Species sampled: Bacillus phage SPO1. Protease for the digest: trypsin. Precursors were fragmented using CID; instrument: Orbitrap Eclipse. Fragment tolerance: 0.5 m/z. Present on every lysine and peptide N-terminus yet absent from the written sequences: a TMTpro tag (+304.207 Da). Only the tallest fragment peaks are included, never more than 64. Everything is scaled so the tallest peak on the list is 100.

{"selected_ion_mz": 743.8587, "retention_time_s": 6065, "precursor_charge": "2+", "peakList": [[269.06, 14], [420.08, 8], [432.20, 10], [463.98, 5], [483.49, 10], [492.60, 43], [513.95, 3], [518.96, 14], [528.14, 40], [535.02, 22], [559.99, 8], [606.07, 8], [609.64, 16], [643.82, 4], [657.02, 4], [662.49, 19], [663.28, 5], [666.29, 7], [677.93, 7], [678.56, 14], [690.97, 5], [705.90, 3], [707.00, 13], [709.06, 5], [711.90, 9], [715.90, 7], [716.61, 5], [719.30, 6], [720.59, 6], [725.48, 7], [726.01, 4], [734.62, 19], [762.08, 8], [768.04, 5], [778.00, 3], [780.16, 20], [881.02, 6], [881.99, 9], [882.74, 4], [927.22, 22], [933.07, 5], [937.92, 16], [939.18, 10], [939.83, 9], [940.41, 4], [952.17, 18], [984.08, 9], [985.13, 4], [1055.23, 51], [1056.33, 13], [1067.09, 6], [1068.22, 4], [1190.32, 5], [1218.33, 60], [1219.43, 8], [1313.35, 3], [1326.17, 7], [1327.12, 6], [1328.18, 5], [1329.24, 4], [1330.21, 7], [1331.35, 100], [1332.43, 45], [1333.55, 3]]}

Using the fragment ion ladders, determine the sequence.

The precursor has m/z 743.8587 and charge 2+, which gives a neutral mass of 1485.703 Da.

y ladder from the C-terminus, baseline water + proton = 19.018:
y2 269.06: +250.04 = a gap that could be C + F, or C + M(+15.99), or H + L/I, or S + Y
y3 432.20: +163.14 = Y
y? 559.99: +127.79 = a gap that could be Q, or A + G
y? 707.00: +147.01 = F
y? 952.17: +245.17 = a gap that could be M + N
From the last y ion to the intact peptide (MH+): 534.54 = a gap that could be D + D, or E + T, or M + V, after taking off the terminal +304.21

b series, N-terminal residue first, counted from a proton (1.007):
b1 420.08: +419.07 = D with the terminal +304.21
b2 535.02: +114.94 = D
b4 709.06: +174.04 = a gap that could be A + C, or S + S
b5 780.16: +71.10 = A
b6 927.22: +147.06 = F
b7 984.08: +56.86 = G
b8 1055.23: +71.15 = A
b9 1218.33: +163.10 = Y
b10 1331.35: +113.02 = L/I
Delta mass, final b ion to full peptide (MH+ minus water): 137.35 = H

What the steps support is DD[174.04 Da]AFGAYLH; they leave the rest open. Each L may be isoleucine.

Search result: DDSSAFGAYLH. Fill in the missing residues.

The gap of 174.04 is SS, calculated 174.064.
Its calculated mass is 1485.706 Da, and the precursor gives 1485.703.

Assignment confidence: 99%
Peak labels: 269.06 [y2], 420.08 [b1], 432.20 [y3], 535.02 [b2], 559.99 [y5], 690.97 [b4-H2O], 707.00 [y6], 709.06 [b4], 734.62 [prec-H2O++], 762.08 [b5-H2O], 780.16 [b5], 927.22 [b6], 952.17 [y9], 984.08 [b7], 985.13 [b7 isotope], 1055.23 [b8], 1056.33 [b8 isotope], 1190.32 [a9], 1218.33 [b9], 1219.43 [b9 isotope], 1313.35 [b10-H2O], 1331.35 [b10], 1332.43 [b10 isotope]